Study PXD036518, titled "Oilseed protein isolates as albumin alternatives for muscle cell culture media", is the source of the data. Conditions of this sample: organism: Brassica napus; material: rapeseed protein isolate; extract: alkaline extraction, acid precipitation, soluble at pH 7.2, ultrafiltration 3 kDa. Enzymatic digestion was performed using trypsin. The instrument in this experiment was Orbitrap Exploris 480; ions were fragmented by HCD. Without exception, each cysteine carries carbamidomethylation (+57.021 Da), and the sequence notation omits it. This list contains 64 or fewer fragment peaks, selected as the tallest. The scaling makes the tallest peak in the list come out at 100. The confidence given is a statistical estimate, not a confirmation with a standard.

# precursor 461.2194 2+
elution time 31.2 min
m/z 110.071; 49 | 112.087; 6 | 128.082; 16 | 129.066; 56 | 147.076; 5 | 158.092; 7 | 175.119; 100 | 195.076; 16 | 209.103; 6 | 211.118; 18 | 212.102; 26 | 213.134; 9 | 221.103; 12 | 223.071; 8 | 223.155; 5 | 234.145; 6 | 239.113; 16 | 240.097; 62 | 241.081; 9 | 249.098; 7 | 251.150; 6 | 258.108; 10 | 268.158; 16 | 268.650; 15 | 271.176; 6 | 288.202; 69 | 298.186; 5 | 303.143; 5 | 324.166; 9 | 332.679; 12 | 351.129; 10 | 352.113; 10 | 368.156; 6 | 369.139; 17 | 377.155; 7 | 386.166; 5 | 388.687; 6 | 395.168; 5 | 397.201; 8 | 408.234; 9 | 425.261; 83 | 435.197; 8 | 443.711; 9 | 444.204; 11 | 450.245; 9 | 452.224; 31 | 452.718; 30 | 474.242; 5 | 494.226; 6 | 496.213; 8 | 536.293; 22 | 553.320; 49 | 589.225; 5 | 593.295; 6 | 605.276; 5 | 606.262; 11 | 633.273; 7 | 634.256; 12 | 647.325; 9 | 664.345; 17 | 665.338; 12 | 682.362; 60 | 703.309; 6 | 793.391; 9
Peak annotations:
234.145,y2
494.226,y4
593.295,y5
129.066,b2
258.108,b3
240.097,b3-H2O
Best candidate: AGEAVEMSK [0.95]
Error: -3.3 ppm
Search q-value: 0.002
Observed mass: 920.424 Da
Order not fixed by the main ion series: A1-G2, E6-M7, S8-K9